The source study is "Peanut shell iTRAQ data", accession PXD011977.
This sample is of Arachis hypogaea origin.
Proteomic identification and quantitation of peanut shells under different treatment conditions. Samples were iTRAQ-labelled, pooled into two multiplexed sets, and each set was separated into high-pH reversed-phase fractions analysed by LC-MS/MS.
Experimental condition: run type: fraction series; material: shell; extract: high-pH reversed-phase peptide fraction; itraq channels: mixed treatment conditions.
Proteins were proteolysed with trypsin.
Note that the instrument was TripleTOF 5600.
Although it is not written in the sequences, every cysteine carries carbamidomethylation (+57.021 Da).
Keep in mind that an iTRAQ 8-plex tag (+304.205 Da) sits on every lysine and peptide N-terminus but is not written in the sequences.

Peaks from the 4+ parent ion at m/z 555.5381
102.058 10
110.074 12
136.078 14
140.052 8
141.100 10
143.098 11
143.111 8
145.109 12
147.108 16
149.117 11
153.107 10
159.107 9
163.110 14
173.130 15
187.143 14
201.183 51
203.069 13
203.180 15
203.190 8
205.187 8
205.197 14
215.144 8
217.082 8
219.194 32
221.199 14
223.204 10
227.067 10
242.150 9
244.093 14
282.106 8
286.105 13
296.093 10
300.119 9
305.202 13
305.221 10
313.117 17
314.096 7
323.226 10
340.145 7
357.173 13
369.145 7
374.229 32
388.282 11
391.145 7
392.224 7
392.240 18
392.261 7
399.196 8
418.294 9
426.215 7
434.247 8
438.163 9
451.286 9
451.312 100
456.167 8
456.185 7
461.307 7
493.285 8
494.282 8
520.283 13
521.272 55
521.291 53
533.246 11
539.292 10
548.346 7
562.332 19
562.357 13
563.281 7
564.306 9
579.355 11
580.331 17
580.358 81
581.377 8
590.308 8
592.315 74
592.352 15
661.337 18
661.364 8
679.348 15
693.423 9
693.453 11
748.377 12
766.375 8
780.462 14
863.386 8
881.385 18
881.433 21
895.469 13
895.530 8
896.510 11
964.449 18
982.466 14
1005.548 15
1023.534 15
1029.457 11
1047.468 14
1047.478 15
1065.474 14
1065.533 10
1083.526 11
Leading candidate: SEASSDTTLQDSLEK (prob. 99%)
Monoisotopic mass: 2218.1426 Da; Precursor error: -8.7 ppm; Explained intensity: 38%; Bonds covered: 13 of 14; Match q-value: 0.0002; Protein's organism: Arachis hypogaea; Precursor neutral mass: 2218.123 Da; Stretches of unproven order: Q10-D11
Identified fragments: y1 (451.312); y2 (580.358); y3 (693.453); y4 (780.462); y6 (1023.534); b1 (392.240); b2 (521.291); b3 (592.315); b4 (679.348); b5 (766.375); b6 (881.433); b7 (982.466); b8 (1083.526); y2-H2O (562.357); y6-H2O (1005.548); y9-NH3 2+ (661.364); b4-H2O (661.337); b5-H2O (748.377); b6-H2O (863.386); b7-H2O (964.449); b8-H2O (1065.474); a2 (493.285); internal LQD (357.173); internal SSDT (391.145)